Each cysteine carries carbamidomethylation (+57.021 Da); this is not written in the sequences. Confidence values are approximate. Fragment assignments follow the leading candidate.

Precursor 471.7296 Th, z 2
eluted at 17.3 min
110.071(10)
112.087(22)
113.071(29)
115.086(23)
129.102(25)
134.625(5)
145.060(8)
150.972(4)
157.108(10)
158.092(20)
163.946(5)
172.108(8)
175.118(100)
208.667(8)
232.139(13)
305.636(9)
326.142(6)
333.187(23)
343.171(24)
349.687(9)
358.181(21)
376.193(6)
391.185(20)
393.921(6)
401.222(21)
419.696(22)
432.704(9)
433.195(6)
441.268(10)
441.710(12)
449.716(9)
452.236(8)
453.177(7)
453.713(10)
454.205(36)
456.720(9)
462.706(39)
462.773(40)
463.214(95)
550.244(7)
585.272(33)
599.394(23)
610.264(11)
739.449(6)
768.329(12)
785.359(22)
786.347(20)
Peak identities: y1 175.118, y2 232.139, y3 333.187, y5 585.272, b2 145.060, b4 358.181, b6 610.264, b6 2+ 305.636, b8 768.329, y1-H2O 157.108, y1-NH3 158.092, y4-H2O 452.236, y7-NH3 2+ 391.185, y8-NH3 2+ 419.696, precursor-NH3 2+ 463.214, H immonium 110.071, R-NH3 immonium 112.087
Candidate: SGGRDHTGR
Confidence in the match: very strong, 98%
Alternative assignments: none in contention
Mods: none; Molecular formula: C35H59N17O14; Error: +2.0 ppm; Explained intensity: 50%; Cleavages seen: 5 of 8; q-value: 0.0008; Protein match: Large ribosomal subunit protein uL2m (MRPL2, Q5T653); Taxon: Homo sapiens

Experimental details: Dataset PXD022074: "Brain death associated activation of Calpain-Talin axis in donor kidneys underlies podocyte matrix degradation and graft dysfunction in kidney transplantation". Biological source: Homo sapiens. Biopsies homogenised in RIPA with inhibitors; pools of five per outcome separated by SDS-PAGE, lanes cut into horizontal slices, in-gel reduction, alkylation and trypsin digestion; nano-UHPLC-MS/MS on Q Exactive HF, label-free. Sample details: run type: fraction series; material: kidney cortex biopsy, pooled; fraction: gel slice 18. The digest was prepared with trypsin. Recorded on Q Exactive HF.